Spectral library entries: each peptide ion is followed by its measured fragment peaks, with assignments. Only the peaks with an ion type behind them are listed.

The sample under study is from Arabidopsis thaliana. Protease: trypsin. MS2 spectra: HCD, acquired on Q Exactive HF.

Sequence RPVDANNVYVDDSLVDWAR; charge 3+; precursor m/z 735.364
m/z = 136.076, I = 999, assignment = Imm-Y
m/z = 159.092, I = 62, assignment = Imm-W
m/z = 175.119, I = 207, assignment = y(1)
m/z = 187.109, I = 67, assignment = internal VD-CO
m/z = 215.102, I = 75, assignment = internal VD
m/z = 235.144, I = 182, assignment = internal VY-CO
m/z = 246.156, I = 131, assignment = y(2)
m/z = 263.139, I = 114, assignment = internal VY
m/z = 300.083, I = 51, assignment = internal DDS-H2O
m/z = 318.093, I = 68, assignment = internal DDS
m/z = 353.228, I = 72, assignment = b(3)
m/z = 375.681, I = 120, assignment = b(7)-NH3^2
m/z = 378.164, I = 90, assignment = internal YVD
m/z = 384.193, I = 482, assignment = b(7)^2
m/z = 432.235, I = 425, assignment = y(3)
m/z = 433.727, I = 378, assignment = b(8)^2
m/z = 468.254, I = 97, assignment = b(4)
m/z = 493.191, I = 49, assignment = internal YVDD
m/z = 515.261, I = 154, assignment = b(9)^2
m/z = 539.292, I = 65, assignment = b(5)
m/z = 547.263, I = 378, assignment = y(4)
m/z = 564.792, I = 57, assignment = b(10)^2
m/z = 646.330, I = 589, assignment = y(5)
m/z = 653.338, I = 257, assignment = b(6)
m/z = 714.330, I = 49, assignment = b(13)-H2O^2
m/z = 723.336, I = 59, assignment = b(13)^2
m/z = 739.381, I = 48, assignment = a(7)
m/z = 759.416, I = 209, assignment = y(6)
m/z = 767.380, I = 981, assignment = b(7)
m/z = 838.455, I = 183, assignment = a(8)
m/z = 846.447, I = 280, assignment = y(7)
m/z = 849.419, I = 46, assignment = b(8)-NH3
m/z = 866.448, I = 793, assignment = b(8)
m/z = 961.474, I = 255, assignment = y(8)
m/z = 1029.512, I = 427, assignment = b(9)
m/z = 1076.500, I = 682, assignment = y(9)
m/z = 1128.580, I = 83, assignment = b(10)
m/z = 1175.569, I = 400, assignment = y(10)
m/z = 1338.633, I = 392, assignment = y(11)
Confidence in the match: firm

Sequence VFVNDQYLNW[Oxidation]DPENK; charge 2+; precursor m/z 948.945
m/z = 120.081, I = 356, assignment = Imm-F
m/z = 129.102, I = 121, assignment = y(1)-H2O
m/z = 130.087, I = 39, assignment = y(1)-NH3
m/z = 136.076, I = 44, assignment = Imm-Y
m/z = 147.113, I = 98, assignment = y(1)
m/z = 214.118, I = 95, assignment = internal VN
m/z = 219.149, I = 616, assignment = a(2)
m/z = 227.102, I = 27, assignment = internal PE
m/z = 244.128, I = 35, assignment = y(2)-NH3
m/z = 247.144, I = 984, assignment = b(2)
m/z = 261.155, I = 232, assignment = y(2)
m/z = 329.145, I = 152, assignment = internal VND
m/z = 341.146, I = 34, assignment = internal PEN
m/z = 346.212, I = 152, assignment = b(3)
m/z = 358.134, I = 90, assignment = internal NDQ
m/z = 372.188, I = 27, assignment = y(3)-H2O
m/z = 457.205, I = 48, assignment = internal VNDQ
m/z = 460.258, I = 30, assignment = b(4)
m/z = 470.225, I = 31, assignment = y(4)-NH3
m/z = 487.250, I = 999, assignment = y(4)
m/z = 575.283, I = 101, assignment = b(5)
m/z = 584.261, I = 30, assignment = y(5)-H2O
m/z = 602.277, I = 187, assignment = y(5)
m/z = 685.323, I = 28, assignment = b(6)-H2O
m/z = 686.314, I = 107, assignment = b(6)-NH3
m/z = 703.336, I = 90, assignment = b(6)
m/z = 767.340, I = 49, assignment = y(12)-H2O^2
m/z = 804.354, I = 147, assignment = y(6)
m/z = 866.405, I = 94, assignment = b(7)
m/z = 901.370, I = 36, assignment = y(7)-NH3
m/z = 918.397, I = 380, assignment = y(7)
m/z = 979.478, I = 34, assignment = b(8)
m/z = 1031.477, I = 293, assignment = y(8)
m/z = 1194.546, I = 301, assignment = y(9)
m/z = 1305.570, I = 45, assignment = y(10)-NH3
m/z = 1322.603, I = 140, assignment = y(10)
m/z = 1437.620, I = 109, assignment = y(11)
m/z = 1551.672, I = 203, assignment = y(12)
m/z = 1650.735, I = 40, assignment = y(13)
Confidence in the match: good

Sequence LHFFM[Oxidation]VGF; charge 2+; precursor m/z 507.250
m/z = 110.072, I = 329, assignment = Imm-H
m/z = 120.081, I = 999, assignment = Imm-F
m/z = 129.103, I = 107, assignment = internal VG-CO
m/z = 157.097, I = 49, assignment = internal VG
m/z = 166.086, I = 759, assignment = y(1)
m/z = 223.108, I = 532, assignment = y(2)
m/z = 247.111, I = 23, assignment = internal M[Oxidation]V
m/z = 251.151, I = 225, assignment = b(2)
m/z = 257.140, I = 45, assignment = internal HF-CO
m/z = 285.135, I = 111, assignment = internal HF
m/z = 322.177, I = 42, assignment = y(3)
m/z = 346.664, I = 197, assignment = b(5)^2
m/z = 398.219, I = 262, assignment = b(3)
m/z = 442.178, I = 84, assignment = internal FFM[Oxidation]
m/z = 545.287, I = 365, assignment = b(4)
m/z = 579.238, I = 19, assignment = internal HFFM[Oxidation]
m/z = 628.326, I = 55, assignment = b(5)-CH4SO
m/z = 664.329, I = 53, assignment = a(5)
m/z = 692.322, I = 495, assignment = b(5)
m/z = 784.409, I = 24, assignment = b(7)-CH4SO
m/z = 791.394, I = 96, assignment = b(6)
m/z = 820.422, I = 24, assignment = a(7)
m/z = 848.410, I = 67, assignment = b(7)
Confidence in the match: firm

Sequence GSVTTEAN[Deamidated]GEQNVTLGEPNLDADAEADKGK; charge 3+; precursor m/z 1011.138
m/z = 185.092, I = 152, assignment = internal TT-H2O
m/z = 201.123, I = 90, assignment = internal VT
m/z = 203.103, I = 65, assignment = internal TT
m/z = 204.134, I = 63, assignment = y(2)
m/z = 212.102, I = 63, assignment = internal PN
m/z = 226.118, I = 538, assignment = b(3)-H2O
m/z = 244.129, I = 159, assignment = b(3)
m/z = 300.155, I = 113, assignment = internal LGE
m/z = 327.166, I = 237, assignment = b(4)-H2O
m/z = 332.229, I = 224, assignment = y(3)
m/z = 345.177, I = 371, assignment = b(4)
m/z = 401.203, I = 53, assignment = internal TLGE
m/z = 428.216, I = 241, assignment = b(5)-H2O
m/z = 440.214, I = 56, assignment = internal PNLD
m/z = 510.233, I = 52, assignment = y(10)^2
m/z = 518.294, I = 153, assignment = y(5)
m/z = 557.256, I = 268, assignment = b(6)-H2O
m/z = 575.268, I = 52, assignment = b(6)
m/z = 628.287, I = 68, assignment = b(7)-H2O
m/z = 646.302, I = 56, assignment = b(7)
m/z = 647.334, I = 62, assignment = y(6)
m/z = 672.326, I = 999, assignment = y(13)^2
m/z = 718.376, I = 244, assignment = y(7)
m/z = 765.360, I = 214, assignment = y(15)^2
m/z = 821.898, I = 105, assignment = y(16)^2
m/z = 822.393, I = 123, assignment = y(16)^2 13C
m/z = 833.398, I = 66, assignment = y(8)
m/z = 872.423, I = 175, assignment = y(17)^2
m/z = 904.431, I = 177, assignment = y(9)
m/z = 1107.530, I = 49, assignment = y(21)^2
m/z = 1132.557, I = 58, assignment = y(11)
m/z = 1136.044, I = 371, assignment = y(22)^2
m/z = 1193.566, I = 347, assignment = y(23)^2
m/z = 1220.064, I = 64, assignment = y(24)-H2O^2
m/z = 1220.547, I = 53, assignment = y(24)-NH3^2
m/z = 1229.073, I = 556, assignment = y(24)^2
m/z = 1293.594, I = 231, assignment = y(25)^2
m/z = 1326.607, I = 49, assignment = y(13)-NH3
m/z = 1343.641, I = 717, assignment = y(13)
m/z = 1344.110, I = 279, assignment = y(26)^2
m/z = 1394.644, I = 55, assignment = y(27)^2
m/z = 1395.151, I = 138, assignment = y(27)^2 13C
m/z = 1529.706, I = 281, assignment = y(15)
m/z = 1642.792, I = 117, assignment = y(16)
m/z = 1743.838, I = 167, assignment = y(17)
Confidence in the match: good